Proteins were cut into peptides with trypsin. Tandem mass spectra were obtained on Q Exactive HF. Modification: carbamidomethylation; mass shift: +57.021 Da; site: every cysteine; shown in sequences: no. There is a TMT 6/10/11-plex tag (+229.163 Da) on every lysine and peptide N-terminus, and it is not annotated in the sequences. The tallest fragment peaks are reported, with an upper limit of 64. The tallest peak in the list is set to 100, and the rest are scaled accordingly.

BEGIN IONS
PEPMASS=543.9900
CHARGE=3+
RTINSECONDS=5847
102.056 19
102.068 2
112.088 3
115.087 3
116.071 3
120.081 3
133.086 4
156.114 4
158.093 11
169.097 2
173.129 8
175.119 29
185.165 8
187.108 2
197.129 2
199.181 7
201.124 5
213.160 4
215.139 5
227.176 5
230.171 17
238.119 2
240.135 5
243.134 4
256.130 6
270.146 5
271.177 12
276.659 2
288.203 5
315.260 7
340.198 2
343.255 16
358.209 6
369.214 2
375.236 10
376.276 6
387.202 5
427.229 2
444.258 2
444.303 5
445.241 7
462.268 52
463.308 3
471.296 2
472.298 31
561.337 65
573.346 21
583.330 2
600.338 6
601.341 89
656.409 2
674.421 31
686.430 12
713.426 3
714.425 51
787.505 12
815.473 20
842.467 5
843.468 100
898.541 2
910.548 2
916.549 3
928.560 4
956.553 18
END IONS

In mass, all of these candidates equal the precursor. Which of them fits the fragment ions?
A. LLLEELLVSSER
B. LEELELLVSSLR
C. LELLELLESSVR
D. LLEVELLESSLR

It is B, LEELELLVSSLR. Series b and y, matched ions: 2 for A, 14 for B, 3 for C and 5 for D.

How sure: 0.90
Assignments:
102.056 → imm(E)
112.088 → imm(R-NH3)
158.093 → y1-NH3
169.097 → int(VS-H2O)
173.129 → int(SL-CO)
175.119 → y1
185.165 → int(LV-CO)
187.108 → int(VS)
199.181 → int(LL-CO)
201.124 → int(SL)
213.160 → int(LV)
215.139 → int(EL-CO)
227.176 → int(LL)
230.171 → cleaved tag
243.134 → int(EL)
271.177 → y2-NH3
288.203 → y2
315.260 → a1
343.255 → b1
358.209 → y3-NH3
375.236 → y3
444.258 → y4-H2O
444.303 → a2
445.241 → y4-NH3
462.268 → y4
472.298 → b2
561.337 → y5
573.346 → a3
583.330 → b3-H2O
601.341 → b3
656.409 → y6-H2O
674.421 → y6
686.430 → a4
714.425 → b4
787.505 → y7
815.473 → a5
843.468 → b5
898.541 → y8-H2O
916.549 → y8
928.560 → a6
956.553 → b6